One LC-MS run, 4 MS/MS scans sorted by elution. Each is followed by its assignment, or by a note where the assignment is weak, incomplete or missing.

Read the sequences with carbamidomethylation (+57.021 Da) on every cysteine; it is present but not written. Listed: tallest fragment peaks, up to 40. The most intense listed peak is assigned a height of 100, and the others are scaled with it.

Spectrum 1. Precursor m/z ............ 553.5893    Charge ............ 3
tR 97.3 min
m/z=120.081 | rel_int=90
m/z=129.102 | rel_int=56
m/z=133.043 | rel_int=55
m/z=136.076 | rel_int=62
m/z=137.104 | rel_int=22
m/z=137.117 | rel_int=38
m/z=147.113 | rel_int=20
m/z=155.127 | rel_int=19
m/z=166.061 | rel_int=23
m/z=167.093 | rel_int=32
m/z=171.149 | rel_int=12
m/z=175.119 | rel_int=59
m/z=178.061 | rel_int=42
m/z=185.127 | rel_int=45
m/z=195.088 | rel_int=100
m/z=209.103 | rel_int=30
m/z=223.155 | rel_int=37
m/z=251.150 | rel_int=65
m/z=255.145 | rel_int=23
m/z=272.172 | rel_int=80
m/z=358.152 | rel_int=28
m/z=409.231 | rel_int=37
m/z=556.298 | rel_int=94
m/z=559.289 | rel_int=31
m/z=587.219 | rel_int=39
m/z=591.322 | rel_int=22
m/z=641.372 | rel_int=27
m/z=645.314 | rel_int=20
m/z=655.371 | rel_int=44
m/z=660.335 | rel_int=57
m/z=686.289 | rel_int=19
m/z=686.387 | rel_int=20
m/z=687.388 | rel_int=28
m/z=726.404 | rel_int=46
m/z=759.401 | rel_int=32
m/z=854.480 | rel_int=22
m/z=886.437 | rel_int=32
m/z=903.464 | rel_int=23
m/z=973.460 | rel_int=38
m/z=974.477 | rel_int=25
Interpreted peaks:
mz,ion
175.119,y1 +R
272.172,y2 +P
409.231,y3 +H
556.298,y4 +F
655.371,y5 +V
726.404,y6 +A
886.437,y7 +C
973.460,y8 +S
195.088,b2 +GH
358.152,b3 +Y
587.219,b5 +NN(+0.98)
686.289,b6 +V
255.145,y2-NH3
167.093,a2
120.081,F immonium
133.043,C(cam) immonium
136.076,Y immonium
Best match: GHYNN(+0.98)VSCAVFHPR
Estimated confidence: likely, 70%
Alternative assignments: GHYN(+0.98)NVSCAVFHPR (long shot, 30%)
The doubt is over which residue is modified.

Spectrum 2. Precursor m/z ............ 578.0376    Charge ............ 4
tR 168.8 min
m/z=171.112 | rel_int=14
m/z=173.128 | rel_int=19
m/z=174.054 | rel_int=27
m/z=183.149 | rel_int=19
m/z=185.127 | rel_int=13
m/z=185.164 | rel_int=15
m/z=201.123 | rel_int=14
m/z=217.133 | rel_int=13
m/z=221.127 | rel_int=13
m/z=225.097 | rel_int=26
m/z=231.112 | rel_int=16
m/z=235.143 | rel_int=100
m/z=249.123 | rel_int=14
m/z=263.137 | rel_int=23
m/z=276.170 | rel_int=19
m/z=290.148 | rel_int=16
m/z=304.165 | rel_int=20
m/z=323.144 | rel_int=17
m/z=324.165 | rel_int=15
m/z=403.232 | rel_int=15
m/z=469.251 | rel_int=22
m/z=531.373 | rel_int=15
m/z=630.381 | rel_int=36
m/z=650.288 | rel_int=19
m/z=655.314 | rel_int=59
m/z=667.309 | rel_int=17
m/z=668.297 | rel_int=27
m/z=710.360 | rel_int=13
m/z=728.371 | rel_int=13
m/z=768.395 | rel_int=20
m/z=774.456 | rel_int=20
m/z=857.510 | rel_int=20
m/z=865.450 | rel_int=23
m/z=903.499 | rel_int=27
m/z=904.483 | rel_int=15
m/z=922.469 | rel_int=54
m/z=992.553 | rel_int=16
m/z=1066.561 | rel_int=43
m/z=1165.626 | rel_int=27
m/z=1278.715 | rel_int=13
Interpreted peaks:
mz,ion
469.251,y5
655.314,y7 +GE
768.395,y8 +L
865.450,y9 +P
922.469,y10 +G
323.144,b3 +GQH
667.309,b7
650.288,b7-NH3
Best match: GQHVTGSPFQ(+0.98)FTVGPLGEGGAHK
Estimated confidence: likely, 65%
Alternative assignments: GQ(+0.98)HVTGSPFQFTVGPLGEGGAHK (long shot, 15%); GQHVTGSPFQFTVGPLGEGGAHK isolated at M+1 (long shot, 10%)

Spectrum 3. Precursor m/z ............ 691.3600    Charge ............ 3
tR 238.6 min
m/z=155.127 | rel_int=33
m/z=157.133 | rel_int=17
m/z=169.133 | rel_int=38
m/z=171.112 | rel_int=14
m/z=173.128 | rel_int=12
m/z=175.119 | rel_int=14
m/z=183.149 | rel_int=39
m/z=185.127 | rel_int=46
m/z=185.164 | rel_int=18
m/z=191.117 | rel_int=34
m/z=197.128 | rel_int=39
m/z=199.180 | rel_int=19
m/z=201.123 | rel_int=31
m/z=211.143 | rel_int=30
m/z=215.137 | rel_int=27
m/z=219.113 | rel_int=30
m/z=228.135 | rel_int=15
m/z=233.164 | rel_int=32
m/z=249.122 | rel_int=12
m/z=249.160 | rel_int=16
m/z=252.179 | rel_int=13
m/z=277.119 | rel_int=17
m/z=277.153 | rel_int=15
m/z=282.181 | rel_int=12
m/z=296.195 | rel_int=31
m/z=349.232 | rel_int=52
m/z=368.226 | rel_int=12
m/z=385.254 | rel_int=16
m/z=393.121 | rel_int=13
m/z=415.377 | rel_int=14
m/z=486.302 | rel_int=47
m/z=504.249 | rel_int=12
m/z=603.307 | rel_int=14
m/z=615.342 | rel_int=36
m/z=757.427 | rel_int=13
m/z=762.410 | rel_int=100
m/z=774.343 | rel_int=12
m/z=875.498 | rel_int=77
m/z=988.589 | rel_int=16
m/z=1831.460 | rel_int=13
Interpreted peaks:
mz,ion
175.119,y1 +R
385.254,y3 +PL
486.302,y4 +T
615.342,y5 +E
762.410,y6 +F
875.498,y7 +I
988.589,y8 +I
185.127,b2 +AL
504.249,b5 +M(+15.99)TA
603.307,b6 +V
368.226,y3-NH3
157.133,a2
Best match: ALM(+15.99)TAVCYSAIIFETPLR
Estimated confidence: near certain, 99%
Mods: oxidation on M3
Share of listed intensity explained: 39%
Bond coverage: 10 of 17

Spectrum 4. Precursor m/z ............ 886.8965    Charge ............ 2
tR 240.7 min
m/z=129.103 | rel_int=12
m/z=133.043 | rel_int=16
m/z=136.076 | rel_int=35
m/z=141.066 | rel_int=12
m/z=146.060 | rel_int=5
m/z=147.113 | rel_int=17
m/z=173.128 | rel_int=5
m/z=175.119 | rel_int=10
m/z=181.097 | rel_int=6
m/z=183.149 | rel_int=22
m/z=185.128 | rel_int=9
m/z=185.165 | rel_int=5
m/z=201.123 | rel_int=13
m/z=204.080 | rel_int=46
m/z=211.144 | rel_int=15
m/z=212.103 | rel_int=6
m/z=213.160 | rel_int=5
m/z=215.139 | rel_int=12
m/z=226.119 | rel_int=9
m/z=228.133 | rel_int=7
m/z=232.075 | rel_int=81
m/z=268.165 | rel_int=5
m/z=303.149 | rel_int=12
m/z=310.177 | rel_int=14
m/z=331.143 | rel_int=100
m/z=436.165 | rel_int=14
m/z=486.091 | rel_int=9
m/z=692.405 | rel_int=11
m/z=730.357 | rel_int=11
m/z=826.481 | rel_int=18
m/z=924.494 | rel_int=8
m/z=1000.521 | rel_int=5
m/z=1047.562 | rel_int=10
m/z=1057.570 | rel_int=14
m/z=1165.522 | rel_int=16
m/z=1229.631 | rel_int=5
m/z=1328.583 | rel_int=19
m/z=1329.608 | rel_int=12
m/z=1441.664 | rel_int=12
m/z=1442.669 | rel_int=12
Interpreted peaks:
mz,ion
147.113,y1 +K
310.177,y2 +Y
730.357,y5 +CFL
1165.522,y8 +CFQ
1328.583,y9 +Y
1441.664,y10 +L
232.075,b2 +CA
331.143,b3 +V
129.103,y1-H2O
133.043,a1
204.080,a2
303.149,a3
185.165,internal VL-CO
213.160,internal VL
436.165,internal CFQ
136.076,Y immonium
1442.669,y10 iso1
Best match: CAVLYCFQCFLYK isolated at M+1
Estimated confidence: very likely, 90%
Mods: only the fixed ones
Share of listed intensity explained: 65%
Bond coverage: 7 of 12

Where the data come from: In terms of species, the sample is from Homo sapiens. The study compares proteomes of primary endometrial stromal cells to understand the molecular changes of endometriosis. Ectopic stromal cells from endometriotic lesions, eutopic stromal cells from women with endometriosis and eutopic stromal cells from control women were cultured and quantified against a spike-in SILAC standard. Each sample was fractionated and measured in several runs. Digestion protease: trypsin. The fragments were produced by HCD.